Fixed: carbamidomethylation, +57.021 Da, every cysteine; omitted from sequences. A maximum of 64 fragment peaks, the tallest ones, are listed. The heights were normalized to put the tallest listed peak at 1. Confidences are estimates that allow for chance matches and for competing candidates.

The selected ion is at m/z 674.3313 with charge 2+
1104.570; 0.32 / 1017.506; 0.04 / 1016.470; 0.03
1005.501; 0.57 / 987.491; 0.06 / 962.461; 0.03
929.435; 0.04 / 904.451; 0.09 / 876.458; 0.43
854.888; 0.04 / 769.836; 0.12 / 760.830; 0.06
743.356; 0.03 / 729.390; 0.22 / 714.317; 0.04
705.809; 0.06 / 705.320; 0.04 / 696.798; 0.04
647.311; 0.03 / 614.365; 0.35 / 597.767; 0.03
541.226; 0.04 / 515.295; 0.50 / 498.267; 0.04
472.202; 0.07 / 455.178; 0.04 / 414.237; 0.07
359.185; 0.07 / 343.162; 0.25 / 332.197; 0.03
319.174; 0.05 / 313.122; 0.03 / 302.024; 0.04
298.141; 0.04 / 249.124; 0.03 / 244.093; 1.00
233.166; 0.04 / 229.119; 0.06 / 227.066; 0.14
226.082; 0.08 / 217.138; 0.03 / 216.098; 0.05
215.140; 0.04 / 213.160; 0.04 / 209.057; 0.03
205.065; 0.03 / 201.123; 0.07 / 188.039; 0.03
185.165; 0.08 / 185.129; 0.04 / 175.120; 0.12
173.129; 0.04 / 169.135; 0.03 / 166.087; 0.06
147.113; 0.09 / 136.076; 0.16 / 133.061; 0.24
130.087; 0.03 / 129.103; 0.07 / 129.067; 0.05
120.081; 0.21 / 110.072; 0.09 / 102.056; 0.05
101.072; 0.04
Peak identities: 175.120 is y1 +R, 319.174 is y3 +GS, 515.295 is y5 +PV, 614.365 is y6 +V, 729.390 is y7 +D, 876.458 is y8 +F, 1005.501 is y9 +E, 1104.570 is y10 +V, 244.093 is b2 +DQ, 343.162 is b3 +V, 472.202 is b4 +E, 498.267 is y5-NH3, 987.491 is y9-H2O, 226.082 is b2-H2O, 227.066 is b2-NH3, 455.178 is b4-NH3, 216.098 is a2, 201.123 is internal VE-CO, 229.119 is internal VE, 101.072 is imm. Q, 102.056 is imm. E, 120.081 is imm. F
Proposed peptide: DQVEFDVPVGSR
Match confidence: 0.99
PTMs: none
Elemental formula: C58H90N16O21
Calculated mass: 1346.6466 Da
Mass error: +1.0 ppm
Cleavages seen: 8 of 11
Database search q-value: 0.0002
Species: Homo sapiens
Measured neutral mass: 1346.648 Da
Peptide ends: one end was not made by the enzyme
Residues the ladder does not order: D1-Q2, P8-V9, G10-S11

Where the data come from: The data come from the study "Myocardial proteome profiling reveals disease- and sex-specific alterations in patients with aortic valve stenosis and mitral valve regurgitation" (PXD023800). Species sampled: Homo sapiens. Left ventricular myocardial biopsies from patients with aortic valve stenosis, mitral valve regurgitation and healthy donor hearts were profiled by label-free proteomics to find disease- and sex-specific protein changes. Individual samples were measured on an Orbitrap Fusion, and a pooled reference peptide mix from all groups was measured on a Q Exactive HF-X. Sample conditions: run type: pooled QC; method: Q Exactive HF-X, label-free data-dependent acquisition, unfractionated. The enzyme used for digestion was trypsin. For these spectra the fragmentation method was HCD.